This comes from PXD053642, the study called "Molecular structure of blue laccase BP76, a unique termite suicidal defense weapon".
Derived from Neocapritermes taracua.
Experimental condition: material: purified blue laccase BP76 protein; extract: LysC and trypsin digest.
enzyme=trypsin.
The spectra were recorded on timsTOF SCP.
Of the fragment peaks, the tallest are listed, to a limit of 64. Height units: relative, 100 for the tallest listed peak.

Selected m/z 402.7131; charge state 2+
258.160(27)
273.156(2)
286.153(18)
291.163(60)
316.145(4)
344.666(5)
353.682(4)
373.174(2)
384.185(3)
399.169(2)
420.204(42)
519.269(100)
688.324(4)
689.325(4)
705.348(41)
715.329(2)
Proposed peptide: VWVESGK (prob. 99%)
Modified residues: none | Error: -7.6 ppm | Matched intensity: 95% | Backbone bonds with an ion: 4 of 6 | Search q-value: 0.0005 | Protein match: Laccase BP76 (A0A0S3AND7) | Residues: 275-281 | Observed mass: 803.412 Da | Residues whose order the peaks leave open: S5-K7
Matched peaks: y3 291.163, y4 420.204, y5 519.269, y6 705.348, b2 286.153, y3-H2O 273.156, y6-NH3 688.324, y6-NH3^2 344.666, a2 258.160, int(VES) 316.145